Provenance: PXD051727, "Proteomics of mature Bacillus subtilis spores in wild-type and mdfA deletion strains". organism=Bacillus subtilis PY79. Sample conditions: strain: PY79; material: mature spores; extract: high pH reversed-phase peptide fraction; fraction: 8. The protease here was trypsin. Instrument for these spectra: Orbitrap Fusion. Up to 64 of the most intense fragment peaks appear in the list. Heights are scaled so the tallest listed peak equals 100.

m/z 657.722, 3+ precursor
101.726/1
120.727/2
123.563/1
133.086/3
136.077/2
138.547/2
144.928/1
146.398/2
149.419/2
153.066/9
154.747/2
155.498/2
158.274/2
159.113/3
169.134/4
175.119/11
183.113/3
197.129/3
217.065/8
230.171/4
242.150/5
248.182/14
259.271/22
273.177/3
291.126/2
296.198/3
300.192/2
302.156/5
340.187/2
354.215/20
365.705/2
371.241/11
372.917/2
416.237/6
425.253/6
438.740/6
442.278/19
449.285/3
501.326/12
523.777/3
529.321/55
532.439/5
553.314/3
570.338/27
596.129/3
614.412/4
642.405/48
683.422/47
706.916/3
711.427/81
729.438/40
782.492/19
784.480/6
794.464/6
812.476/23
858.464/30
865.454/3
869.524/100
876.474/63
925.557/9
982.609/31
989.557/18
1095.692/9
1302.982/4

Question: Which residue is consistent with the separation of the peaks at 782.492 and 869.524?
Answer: With a residue mass of 87.032, serine (S) matches the gap of 87.032.

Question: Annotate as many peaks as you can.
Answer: y1 at 175.119, y3 at 371.241, y4 at 442.278, y5 at 570.338, y6 at 683.422, y7 at 782.492, y8 at 869.524, y9 at 982.609, y10 at 1095.692, b2 at 416.237, b3 at 529.321, b4 at 642.405, b5 at 729.438, b6 at 876.474, b7 at 989.557, y3-NH3 at 354.215, y4-NH3 at 425.253, y5-NH3 at 553.314, b5-H2O at 711.427, b6-CH4SO at 812.476, b6-H2O at 858.464, b7-CH4SO at 925.557, a3 at 501.326, a4 at 614.412, int PV-CO at 169.134, int PV at 197.129, int LQ at 242.150, int LSV at 300.192, tag ion at 230.171

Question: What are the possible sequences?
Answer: [TMT6plex]-EGLLSM[Oxidation]LLSVLQAPVR, probability 0.99

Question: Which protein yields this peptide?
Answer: Large ribosomal subunit protein uL10 (rplJ, P42923), residues 133 to 148.

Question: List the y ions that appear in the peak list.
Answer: y1, y3, y4, y5, y6, y7, y8, y9 and y10.